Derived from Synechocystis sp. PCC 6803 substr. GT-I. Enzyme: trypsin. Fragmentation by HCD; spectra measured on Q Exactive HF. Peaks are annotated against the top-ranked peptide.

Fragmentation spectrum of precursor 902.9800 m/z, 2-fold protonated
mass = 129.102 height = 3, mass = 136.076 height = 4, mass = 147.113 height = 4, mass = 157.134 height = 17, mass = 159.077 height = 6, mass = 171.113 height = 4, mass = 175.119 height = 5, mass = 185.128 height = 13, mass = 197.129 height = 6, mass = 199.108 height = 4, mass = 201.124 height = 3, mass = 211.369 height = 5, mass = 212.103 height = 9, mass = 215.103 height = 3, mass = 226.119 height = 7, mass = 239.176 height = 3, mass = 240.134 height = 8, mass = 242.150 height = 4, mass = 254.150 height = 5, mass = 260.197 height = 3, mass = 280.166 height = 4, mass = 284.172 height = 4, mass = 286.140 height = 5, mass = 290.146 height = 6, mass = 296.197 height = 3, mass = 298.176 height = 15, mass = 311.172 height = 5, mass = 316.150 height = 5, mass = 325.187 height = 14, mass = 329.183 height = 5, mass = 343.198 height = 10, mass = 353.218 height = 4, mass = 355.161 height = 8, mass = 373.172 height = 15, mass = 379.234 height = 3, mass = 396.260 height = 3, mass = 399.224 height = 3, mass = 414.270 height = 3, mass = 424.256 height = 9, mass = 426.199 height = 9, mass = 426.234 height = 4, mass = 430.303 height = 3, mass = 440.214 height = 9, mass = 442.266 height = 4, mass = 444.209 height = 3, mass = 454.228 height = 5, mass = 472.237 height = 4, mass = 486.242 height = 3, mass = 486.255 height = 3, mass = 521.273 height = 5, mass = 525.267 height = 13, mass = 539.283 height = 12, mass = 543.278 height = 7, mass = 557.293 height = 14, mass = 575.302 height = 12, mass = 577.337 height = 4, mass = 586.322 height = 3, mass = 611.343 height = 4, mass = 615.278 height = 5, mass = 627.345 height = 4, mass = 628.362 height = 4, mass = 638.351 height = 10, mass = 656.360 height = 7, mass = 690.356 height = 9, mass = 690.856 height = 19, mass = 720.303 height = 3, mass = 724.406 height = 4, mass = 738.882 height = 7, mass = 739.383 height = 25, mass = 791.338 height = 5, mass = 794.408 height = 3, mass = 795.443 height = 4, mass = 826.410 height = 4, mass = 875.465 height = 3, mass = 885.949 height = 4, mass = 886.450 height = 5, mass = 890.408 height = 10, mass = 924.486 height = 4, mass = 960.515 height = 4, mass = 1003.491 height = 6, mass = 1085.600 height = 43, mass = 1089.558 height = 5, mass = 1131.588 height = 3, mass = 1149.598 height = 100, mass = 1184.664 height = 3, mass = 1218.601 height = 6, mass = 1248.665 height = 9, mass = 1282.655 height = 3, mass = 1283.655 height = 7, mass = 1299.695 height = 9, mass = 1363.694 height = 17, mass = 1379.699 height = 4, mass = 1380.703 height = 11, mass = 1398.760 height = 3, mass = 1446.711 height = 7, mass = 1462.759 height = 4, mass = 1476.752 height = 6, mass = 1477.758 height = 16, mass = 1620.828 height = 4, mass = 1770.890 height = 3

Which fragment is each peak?
y1 +K 147.113; y2 +L 260.197; y4 +AV 430.303; y5 +M(+15.99) 577.337; y6 +F 724.406; y7 +A 795.443; y8 +E 924.486; y10 +PQ 1149.598; y10^2 575.302; y11 +V 1248.665; y12 +D 1363.694; y13 +V 1462.759; y15 +GT 1620.828; b2 +AI 185.128; b3 +G 242.150; b4 +T 343.198; b5 +V 442.266; b6 +D 557.293; b7 +V 656.360; y1-H2O 129.102; y8-NH3^2 454.228; y10-CH4SO 1085.600; y10-H2O 1131.588; y11-CH4SO 1184.664; y12-CH4SO 1299.695; y13-CH4SO 1398.760; b4-H2O 325.187; b5-H2O 424.256; b6-H2O 539.283; b7-H2O 638.351; a2 157.134; a5 414.270; a7 628.362; int(TVD) 316.150; int(PQE) 355.161; int(GTVD) 373.172; int(PQEA) 426.199; int(DVPQ) 440.214; int(PQEAFM(+15.99)) 720.303

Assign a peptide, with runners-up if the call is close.
1. AIGTVDVPQEAFM(+15.99)AVLK, probability 0.99

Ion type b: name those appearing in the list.
b2, b3, b4, b5, b6 and b7.